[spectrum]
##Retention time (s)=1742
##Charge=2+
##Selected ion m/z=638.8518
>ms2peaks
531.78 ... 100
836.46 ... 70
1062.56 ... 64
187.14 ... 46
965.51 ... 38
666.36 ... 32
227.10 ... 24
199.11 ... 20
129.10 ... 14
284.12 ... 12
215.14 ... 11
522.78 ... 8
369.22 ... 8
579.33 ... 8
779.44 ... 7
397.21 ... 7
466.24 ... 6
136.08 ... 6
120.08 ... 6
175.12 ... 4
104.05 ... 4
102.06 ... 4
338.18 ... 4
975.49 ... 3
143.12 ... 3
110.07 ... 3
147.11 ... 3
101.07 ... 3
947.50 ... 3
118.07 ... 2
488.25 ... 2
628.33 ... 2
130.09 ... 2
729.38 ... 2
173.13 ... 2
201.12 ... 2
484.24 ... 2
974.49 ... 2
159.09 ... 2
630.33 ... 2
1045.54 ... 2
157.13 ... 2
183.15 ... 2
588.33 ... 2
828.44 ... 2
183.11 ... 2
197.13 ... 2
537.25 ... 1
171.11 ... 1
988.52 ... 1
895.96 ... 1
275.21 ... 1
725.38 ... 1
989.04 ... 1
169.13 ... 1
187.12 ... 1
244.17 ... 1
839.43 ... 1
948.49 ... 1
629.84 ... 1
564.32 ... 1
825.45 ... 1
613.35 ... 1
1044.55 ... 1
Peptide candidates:
* TLPEGLSLQYR (prob. 99%)
Elemental formula: C57H93N15O18
Monoisotopic mass: 1275.6823 Da
Error: +5.3 ppm
Explained intensity: 86%
Backbone bonds with an ion: 10 of 10
Organism: Methanococcus maripaludis
Neutral mass: 1275.689 Da
Fragment annotation:
101.07  imm Q
102.06  imm E
136.08  imm Y
143.12  GL-CO internal
171.11  GL internal
173.13  LS-CO internal
175.12  y1
183.11  LS-H2O internal
187.14  a2
197.13  b2-H2O
199.11  PE-CO internal
201.12  LS internal
215.14  b2
227.10  PE internal
284.12  PEG internal
338.18  y2
397.21  LPEG internal
466.24  y3
484.24  PEGLS internal
522.78  y9-H2O++
531.78  y9++
579.33  y4
588.33  y10++
629.84  precursor-H2O++
666.36  y5
779.44  y6
836.46  y7
947.50  y8-H2O
948.49  y8-NH3
965.51  y8
1044.55  y9-H2O
1045.54  y9-NH3
1062.56  y9

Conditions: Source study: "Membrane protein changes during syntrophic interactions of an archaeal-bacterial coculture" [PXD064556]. The study's record names Nitratidesulfovibrio vulgaris str. Hildenborough and Methanococcus maripaludis S2. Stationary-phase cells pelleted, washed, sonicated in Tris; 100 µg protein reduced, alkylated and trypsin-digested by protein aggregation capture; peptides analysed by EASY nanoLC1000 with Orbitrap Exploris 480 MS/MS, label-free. Sample details: treatment: monoculture; material: whole cells; medium: CCMA medium, anaerobic, 37 °C; time: stationary phase. Cleavage enzyme: trypsin. Fragmentation by HCD; spectra measured on Orbitrap Exploris 480.